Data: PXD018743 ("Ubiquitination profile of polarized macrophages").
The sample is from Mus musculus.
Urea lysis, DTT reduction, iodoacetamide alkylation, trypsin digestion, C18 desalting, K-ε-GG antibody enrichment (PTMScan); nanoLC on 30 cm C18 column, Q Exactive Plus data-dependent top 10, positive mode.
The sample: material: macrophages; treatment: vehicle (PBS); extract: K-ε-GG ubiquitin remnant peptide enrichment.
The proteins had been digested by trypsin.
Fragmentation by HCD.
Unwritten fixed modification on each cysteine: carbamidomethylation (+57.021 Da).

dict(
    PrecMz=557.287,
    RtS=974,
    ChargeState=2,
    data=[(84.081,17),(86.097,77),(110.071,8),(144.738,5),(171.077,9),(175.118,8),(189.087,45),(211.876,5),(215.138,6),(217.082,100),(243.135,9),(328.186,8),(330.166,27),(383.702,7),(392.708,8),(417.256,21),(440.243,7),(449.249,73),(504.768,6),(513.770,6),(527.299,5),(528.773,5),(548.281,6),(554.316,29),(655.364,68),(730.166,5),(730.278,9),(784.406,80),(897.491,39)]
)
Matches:
- SEIETHK(gg)R | 99%
Elemental formula: C45H76N16O17
Share of listed intensity explained: 91%
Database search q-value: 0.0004
Protein: Interferon-induced very large GTPase 1 (Gvin1, Q80SU7)
Position in protein: 1311-1318
Ion assignments:
ion	m/z
y1 +R	175.12
y2 +K(gg)	417.26
y3 +H	554.32
y4 +T	655.36
y4^2	328.19
y5 +E	784.41
y5^2	392.71
y6 +I	897.49
y6^2	449.25
y7^2 +E	513.77
b2 +SE	217.08
b3 +I	330.17
y5-H2O^2	383.70
y6-H2O^2	440.24
y7-H2O^2	504.77
a2	189.09
parent-H2O^2	548.28
int(EI-CO)	215.14
int(EI)	243.14
imm L/I	86.10
imm H	110.07